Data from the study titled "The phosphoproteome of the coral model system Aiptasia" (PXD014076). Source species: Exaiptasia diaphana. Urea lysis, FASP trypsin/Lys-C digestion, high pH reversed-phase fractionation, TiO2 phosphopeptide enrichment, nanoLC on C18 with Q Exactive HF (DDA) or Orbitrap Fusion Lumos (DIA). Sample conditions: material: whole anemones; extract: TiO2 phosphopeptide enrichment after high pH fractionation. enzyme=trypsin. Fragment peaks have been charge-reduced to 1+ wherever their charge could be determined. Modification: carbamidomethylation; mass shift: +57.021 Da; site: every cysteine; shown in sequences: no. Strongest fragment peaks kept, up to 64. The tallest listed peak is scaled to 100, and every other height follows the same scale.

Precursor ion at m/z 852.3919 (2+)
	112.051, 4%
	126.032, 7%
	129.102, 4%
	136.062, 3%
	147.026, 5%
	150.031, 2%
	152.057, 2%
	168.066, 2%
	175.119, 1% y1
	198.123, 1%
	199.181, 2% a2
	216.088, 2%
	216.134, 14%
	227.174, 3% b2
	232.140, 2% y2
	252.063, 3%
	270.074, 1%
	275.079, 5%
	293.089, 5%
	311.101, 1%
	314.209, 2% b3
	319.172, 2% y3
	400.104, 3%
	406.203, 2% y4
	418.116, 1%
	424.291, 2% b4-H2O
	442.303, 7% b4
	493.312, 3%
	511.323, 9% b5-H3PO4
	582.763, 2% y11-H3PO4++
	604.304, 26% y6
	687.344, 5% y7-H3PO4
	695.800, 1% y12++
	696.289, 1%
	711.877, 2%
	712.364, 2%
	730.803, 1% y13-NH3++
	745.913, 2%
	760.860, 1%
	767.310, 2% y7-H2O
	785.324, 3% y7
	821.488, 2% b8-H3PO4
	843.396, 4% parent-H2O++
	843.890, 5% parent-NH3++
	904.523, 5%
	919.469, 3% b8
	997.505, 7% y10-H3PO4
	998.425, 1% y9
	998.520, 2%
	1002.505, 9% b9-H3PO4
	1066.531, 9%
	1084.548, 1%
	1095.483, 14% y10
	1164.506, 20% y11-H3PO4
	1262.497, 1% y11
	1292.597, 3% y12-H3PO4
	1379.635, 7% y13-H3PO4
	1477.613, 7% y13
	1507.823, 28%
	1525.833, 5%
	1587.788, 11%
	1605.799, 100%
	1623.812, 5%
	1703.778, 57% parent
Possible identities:
1. LLSKS[+79.9663]PNVT[+79.9663]PTSSGR	0.99
Formula: C65H116N20O29P2 | Theoretical neutral mass: 1702.7692 Da | Precursor mass error: +0.0 ppm | Matched intensity: 47% | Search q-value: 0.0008 | Protein match: Intersectin-1-like (A0A913YJZ4) | Taxon: Exaiptasia diaphana | Measured neutral mass: 1702.769 Da